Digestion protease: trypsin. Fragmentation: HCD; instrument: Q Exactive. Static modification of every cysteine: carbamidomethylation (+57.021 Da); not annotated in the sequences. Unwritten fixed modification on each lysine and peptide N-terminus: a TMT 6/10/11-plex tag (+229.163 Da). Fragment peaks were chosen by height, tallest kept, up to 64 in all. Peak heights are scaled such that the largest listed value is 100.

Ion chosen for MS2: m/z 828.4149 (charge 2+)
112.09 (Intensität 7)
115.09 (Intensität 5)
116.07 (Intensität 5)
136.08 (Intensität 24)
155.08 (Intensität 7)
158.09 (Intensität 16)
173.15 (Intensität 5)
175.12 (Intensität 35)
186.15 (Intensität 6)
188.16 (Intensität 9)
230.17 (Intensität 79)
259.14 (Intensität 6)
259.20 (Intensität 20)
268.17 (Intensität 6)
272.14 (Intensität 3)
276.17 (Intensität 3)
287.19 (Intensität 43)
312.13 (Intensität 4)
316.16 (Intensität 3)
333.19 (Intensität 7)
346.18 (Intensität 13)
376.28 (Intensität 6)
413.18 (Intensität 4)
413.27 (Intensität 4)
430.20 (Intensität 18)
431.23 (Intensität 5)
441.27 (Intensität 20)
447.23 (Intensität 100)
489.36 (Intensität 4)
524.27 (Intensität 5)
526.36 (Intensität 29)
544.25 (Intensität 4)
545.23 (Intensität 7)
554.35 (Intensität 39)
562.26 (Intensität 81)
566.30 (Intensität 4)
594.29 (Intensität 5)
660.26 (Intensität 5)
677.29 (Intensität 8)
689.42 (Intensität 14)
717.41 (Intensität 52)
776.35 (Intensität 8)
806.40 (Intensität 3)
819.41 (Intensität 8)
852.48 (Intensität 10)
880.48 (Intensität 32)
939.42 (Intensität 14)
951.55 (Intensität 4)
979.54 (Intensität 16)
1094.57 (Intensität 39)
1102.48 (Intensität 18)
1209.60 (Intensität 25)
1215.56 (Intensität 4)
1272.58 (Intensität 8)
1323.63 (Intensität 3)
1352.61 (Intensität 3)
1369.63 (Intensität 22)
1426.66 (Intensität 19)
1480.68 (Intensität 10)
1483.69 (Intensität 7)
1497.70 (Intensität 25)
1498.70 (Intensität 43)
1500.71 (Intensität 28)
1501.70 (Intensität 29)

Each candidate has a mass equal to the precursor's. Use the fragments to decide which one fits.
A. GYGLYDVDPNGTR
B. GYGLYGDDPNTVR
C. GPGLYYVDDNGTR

The answer is C. Tally of matched b and y ions: 8 for A, 3 for B and 21 for C.

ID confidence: 99%
Fragment annotation:
- 175.12: y1
- 276.17: y2
- 333.19: y3
- 447.23: y4
- 562.26: y5
- 677.29: y6
- 776.35: y7
- 939.42: y8
- 1102.48: y9
- 1215.56: y10
- 1272.58: y11
- 1369.63: y12
- 287.19: b1
- 441.27: b3
- 554.35: b4
- 717.41: b5
- 880.48: b6
- 979.54: b7
- 1094.57: b8
- 1209.60: b9
- 1323.63: b10
- 158.09: y1-NH3
- 259.14: y2-NH3
- 316.16: y3-NH3
- 430.20: y4-NH3
- 544.25: y5-H2O
- 545.23: y5-NH3
- 660.26: y6-NH3
- 1352.61: y12-NH3
- 259.20: a1
- 413.27: a3
- 526.36: a4
- 689.42: a5
- 852.48: a6
- 951.55: a7
- 819.41: p-H2O^2+
- 155.08: internal PG
- 268.17: internal PGL
- 431.23: internal PGLY
- 594.29: internal PGLYY
- 112.09: imm. R-NH3
- 136.08: imm. Y
- 230.17: cleaved tag